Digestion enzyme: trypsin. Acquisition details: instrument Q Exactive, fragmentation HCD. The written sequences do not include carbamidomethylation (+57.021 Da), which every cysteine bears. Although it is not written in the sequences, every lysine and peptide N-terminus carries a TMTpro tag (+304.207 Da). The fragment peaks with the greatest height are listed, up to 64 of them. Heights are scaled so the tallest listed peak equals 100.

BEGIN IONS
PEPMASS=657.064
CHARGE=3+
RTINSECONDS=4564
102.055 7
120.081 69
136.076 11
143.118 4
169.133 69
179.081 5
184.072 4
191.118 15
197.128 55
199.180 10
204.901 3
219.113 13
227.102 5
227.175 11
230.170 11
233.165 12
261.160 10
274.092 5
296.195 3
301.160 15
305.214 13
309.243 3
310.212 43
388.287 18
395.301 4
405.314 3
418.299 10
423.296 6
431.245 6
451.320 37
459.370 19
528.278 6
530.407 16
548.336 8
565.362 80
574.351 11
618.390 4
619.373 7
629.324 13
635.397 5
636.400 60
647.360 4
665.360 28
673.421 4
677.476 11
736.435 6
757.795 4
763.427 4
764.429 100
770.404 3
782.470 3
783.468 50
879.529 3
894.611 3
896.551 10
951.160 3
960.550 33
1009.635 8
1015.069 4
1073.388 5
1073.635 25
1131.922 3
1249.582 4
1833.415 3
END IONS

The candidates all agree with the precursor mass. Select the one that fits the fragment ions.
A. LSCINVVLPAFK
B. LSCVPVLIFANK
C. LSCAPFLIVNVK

Answer: B
Matched b and y ion counts: 3 for A, 11 for B and 3 for C.

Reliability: very high, 99%
Assignments:
| m/z | ion |
|---|---|
| 120.08 | imm. F |
| 169.13 | int. VP-28 |
| 191.12 | int. FA-28 |
| 197.13 | int. VP |
| 199.18 | int. LI-28 |
| 219.11 | int. FA |
| 227.18 | int. LI |
| 233.17 | int. IF-28 |
| 261.16 | int. IF |
| 296.20 | int. VPV |
| 305.21 | tag ion |
| 310.21 | int. PVL |
| 418.30 | b1 |
| 423.30 | int. PVLI |
| 451.32 | y1 |
| 548.34 | y2-17 |
| 565.36 | y2 |
| 618.39 | y3-18 |
| 619.37 | y3-17 |
| 636.40 | y3 |
| 665.36 | b3 |
| 736.44 | a4 |
| 764.43 | b4 |
| 783.47 | y4 |
| 879.53 | y5-17 |
| 896.55 | y5 |
| 960.55 | b6 |
| 1009.64 | y6 |
| 1073.64 | b7 |